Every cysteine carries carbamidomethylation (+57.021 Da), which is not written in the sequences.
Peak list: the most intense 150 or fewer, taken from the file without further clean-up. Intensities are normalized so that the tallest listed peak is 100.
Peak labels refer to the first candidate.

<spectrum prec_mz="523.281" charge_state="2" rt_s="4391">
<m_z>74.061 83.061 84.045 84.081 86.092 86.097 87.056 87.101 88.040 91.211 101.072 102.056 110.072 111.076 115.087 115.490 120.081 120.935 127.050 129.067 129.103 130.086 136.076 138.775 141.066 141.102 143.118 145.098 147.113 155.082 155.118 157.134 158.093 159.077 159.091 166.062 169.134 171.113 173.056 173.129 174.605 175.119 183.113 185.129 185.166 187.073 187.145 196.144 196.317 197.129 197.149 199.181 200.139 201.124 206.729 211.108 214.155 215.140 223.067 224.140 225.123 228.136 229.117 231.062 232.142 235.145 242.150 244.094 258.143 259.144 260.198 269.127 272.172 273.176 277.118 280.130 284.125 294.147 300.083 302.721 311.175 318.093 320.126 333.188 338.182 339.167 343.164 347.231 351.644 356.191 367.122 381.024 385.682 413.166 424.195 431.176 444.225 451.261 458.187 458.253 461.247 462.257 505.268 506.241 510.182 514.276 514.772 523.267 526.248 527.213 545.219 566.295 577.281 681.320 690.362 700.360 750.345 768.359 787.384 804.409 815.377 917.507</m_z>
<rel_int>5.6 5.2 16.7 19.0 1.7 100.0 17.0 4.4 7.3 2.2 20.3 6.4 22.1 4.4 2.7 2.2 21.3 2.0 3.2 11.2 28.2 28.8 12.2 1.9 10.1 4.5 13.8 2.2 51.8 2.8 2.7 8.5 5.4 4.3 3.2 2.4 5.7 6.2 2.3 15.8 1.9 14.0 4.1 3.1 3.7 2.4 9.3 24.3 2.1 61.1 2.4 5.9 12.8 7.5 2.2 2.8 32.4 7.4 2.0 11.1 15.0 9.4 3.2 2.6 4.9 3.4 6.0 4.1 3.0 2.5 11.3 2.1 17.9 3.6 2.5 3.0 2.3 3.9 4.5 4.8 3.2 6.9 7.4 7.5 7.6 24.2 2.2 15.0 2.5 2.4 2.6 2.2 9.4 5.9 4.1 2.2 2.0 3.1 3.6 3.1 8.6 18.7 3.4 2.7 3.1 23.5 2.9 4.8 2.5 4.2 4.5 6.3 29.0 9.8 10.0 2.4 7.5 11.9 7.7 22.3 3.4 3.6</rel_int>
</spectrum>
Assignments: y1+ +K = 147.113; y2+ +I = 260.198; y3+ +S = 347.231; y4+ +D = 462.257; y5+ +D = 577.281; y6+ +L = 690.362; y7+ +N = 804.409; y8+ +L = 917.507; b2+ +QL = 242.150; b3+ +N = 356.191; y1-H2O+ = 129.103; y1-NH3+ = 130.086; y7-NH3+ = 787.384; b2-H2O+ = 224.140; b2-NH3+ = 225.123; b3-H2O+ = 338.182; b3-NH3+ = 339.167; b4-H2O+ = 451.261; b5-H2O+ = 566.295; b6-H2O+ = 681.320; b7-H2O+ = 768.359; a1+ = 101.072; a2+ = 214.155; p-H2O++ = 514.276; internal SI-CO = 173.129; internal SI-H2O = 183.113; internal LN-CO = 200.139; internal SI = 201.124; internal LN = 228.136; internal LD = 229.117; internal DD = 231.062; internal DDS-H2O = 300.083; internal DDS = 318.093; internal NLD = 343.164; internal LDDS = 431.176; internal NLDD = 458.187; Q-NH3 immonium = 84.045; K-NH3 immonium = 84.081; L/I immonium = 86.097; N immonium = 87.056; D immonium = 88.040; L/I immonium isotope = 87.101
ID: QLNLDDSIK
Probability: 0.99
Modifications: none
Formula: C44H76N12O17
Cleavages seen: 8 of 8
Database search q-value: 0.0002
Taxon: Caenorhabditis elegans
Measured neutral mass: 1044.547 Da
Residues whose order the peaks leave open: none

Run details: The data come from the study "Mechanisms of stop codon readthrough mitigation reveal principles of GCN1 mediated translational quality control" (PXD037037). Organisms in this study: Caenorhabditis elegans and Homo sapiens. Protease for the digest: trypsin. The instrument was Q Exactive HF, and the fragmentation method was HCD.